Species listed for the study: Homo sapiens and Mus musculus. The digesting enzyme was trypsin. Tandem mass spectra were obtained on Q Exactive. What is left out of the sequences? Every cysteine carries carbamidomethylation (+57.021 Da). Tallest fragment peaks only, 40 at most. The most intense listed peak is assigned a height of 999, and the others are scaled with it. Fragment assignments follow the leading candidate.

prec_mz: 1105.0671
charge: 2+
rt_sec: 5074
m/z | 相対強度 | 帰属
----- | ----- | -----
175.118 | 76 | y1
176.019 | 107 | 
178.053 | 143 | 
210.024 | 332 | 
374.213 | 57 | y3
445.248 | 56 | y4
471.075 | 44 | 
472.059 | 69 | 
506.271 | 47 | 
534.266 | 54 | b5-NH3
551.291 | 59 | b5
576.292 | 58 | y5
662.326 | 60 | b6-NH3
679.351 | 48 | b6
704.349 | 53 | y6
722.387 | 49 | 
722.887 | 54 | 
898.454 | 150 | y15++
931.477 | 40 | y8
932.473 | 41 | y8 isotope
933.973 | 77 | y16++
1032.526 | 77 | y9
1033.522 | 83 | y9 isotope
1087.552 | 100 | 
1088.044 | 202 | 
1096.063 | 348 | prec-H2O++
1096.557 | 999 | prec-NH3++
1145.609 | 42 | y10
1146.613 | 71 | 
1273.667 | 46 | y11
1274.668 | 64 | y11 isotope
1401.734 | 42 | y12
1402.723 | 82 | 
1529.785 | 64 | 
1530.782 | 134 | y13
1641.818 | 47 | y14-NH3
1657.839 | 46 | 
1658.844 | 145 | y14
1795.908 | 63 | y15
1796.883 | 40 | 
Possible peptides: {"QTIAHQQ[Deamidated]QQLTNLQMAAQR": "low", "QTIAHQQQ[Deamidated]QLTNLQMAAQR": "very low", "QTIAHQQQQLTNLQMAAQR selected as M+1": "very low", "QTIAHQQQQ[Deamidated]LTNLQMAAQR": "very low"}
Precursor neutral mass: 2208.120 Da